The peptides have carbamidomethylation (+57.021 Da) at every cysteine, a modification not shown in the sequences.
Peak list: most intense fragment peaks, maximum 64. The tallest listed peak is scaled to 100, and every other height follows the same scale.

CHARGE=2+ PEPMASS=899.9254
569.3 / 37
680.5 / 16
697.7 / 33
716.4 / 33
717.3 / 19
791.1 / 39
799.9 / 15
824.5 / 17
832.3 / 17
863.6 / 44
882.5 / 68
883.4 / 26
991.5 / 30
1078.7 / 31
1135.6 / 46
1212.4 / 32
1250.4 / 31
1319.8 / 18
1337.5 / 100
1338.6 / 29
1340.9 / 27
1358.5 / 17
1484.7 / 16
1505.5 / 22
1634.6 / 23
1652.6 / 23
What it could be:
1) LSNFSDGSQFFQFFK	99%
Mods: none
Precursor error: +0.0 ppm
Explained intensity: 68%
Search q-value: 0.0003
Neutral mass: 1797.836 Da
Fragment matches: y(4) = 569.3; y(5) = 716.4; y(6) = 863.6; y(7) = 991.5; y(8) = 1078.7; y(9) = 1135.6; y(10) = 1250.4; y(11) = 1337.5; y(12) = 1484.7; y(13)(2+) = 799.9; b(12) = 1358.5; b(13) = 1505.5; b(14) = 1652.6; b(11)-18 = 1212.4; b(14)-18 = 1634.6; y(5) M+1 = 717.3; y(11) M+1 = 1338.6

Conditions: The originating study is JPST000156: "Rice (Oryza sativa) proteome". Sample from Oryza sativa. Sample details: material: undifferentiated cultured cells; extract: tryptic digest. Digest: trypsin. Tandem mass spectra were obtained on LTQ Orbitrap. Fragments were measured at unit resolution, so match them within 0.5 m/z.